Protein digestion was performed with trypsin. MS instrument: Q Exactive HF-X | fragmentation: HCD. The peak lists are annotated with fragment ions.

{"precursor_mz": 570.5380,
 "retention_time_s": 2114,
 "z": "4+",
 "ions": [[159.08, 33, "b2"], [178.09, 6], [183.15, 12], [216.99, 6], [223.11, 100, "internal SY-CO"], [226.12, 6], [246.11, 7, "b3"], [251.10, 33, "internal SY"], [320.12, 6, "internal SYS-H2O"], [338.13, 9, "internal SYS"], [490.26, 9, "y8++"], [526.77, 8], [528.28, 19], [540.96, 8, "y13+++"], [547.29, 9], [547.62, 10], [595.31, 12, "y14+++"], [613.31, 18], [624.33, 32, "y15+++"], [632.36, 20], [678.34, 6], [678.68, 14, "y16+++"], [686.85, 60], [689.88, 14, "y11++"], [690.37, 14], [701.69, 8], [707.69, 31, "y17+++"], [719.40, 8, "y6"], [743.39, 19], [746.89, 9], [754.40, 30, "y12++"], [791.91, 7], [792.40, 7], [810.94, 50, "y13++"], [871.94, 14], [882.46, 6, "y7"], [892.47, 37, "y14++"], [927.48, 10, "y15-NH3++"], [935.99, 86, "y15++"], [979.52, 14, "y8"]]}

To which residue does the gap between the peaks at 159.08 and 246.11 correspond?
The gap equals 87.03 and corresponds to serine (S), which has a residue mass of 87.03.

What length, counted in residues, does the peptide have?
The peptide has 19 residues.

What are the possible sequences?
1) SASYSYLEDRKPYSSRLEK (high, 99%)